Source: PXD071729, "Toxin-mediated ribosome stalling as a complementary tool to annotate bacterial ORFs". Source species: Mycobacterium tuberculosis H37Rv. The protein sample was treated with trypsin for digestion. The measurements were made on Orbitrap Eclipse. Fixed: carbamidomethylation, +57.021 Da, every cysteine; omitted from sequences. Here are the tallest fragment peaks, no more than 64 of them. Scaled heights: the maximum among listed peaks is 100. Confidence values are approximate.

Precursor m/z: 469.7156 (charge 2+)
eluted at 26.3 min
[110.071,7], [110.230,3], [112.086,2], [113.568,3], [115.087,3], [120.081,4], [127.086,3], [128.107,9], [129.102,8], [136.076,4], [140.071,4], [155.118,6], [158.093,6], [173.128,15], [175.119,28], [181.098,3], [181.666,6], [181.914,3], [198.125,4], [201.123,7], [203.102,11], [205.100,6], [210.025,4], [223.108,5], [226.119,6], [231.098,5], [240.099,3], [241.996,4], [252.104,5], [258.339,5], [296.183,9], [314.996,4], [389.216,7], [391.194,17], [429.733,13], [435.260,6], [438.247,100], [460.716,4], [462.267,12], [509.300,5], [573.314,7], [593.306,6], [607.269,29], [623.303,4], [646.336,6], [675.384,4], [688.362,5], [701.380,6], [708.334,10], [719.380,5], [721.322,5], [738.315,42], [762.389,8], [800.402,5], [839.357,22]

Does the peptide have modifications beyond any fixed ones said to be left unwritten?
None.

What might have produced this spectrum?
1) VTMTDSER | near certain, 99%

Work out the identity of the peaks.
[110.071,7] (none), [110.230,3] (none), [112.086,2] (R-NH3 immonium), [113.568,3] (none), [115.087,3] (none), [120.081,4] (none), [127.086,3] (none), [128.107,9] (none), [129.102,8] (none), [136.076,4] (none), [140.071,4] (none), [155.118,6] (none), [158.093,6] (y1-NH3), [173.128,15] (a2), [175.119,28] (y1), [181.098,3] (none), [181.666,6] (none), [181.914,3] (none), [198.125,4] (none), [201.123,7] (b2), [203.102,11] (none), [205.100,6] (none), [210.025,4] (none), [223.108,5] (none), [226.119,6] (none), [231.098,5] (none), [240.099,3] (none), [241.996,4] (none), [252.104,5] (none), [258.339,5] (none), [296.183,9] (none), [314.996,4] (none), [389.216,7] (none), [391.194,17] (y3), [429.733,13] (none), [435.260,6] (none), [438.247,100] (none), [460.716,4] (precursor-H2O^2), [462.267,12] (none), [509.300,5] (none), [573.314,7] (none), [593.306,6] (none), [607.269,29] (y5), [623.303,4] (none), [646.336,6] (none), [675.384,4] (none), [688.362,5] (none), [701.380,6] (none), [708.334,10] (none), [719.380,5] (none), [721.322,5] (none), [738.315,42] (y6), [762.389,8] (none), [800.402,5] (none), [839.357,22] (y7)

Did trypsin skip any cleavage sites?
Missed sites: 0.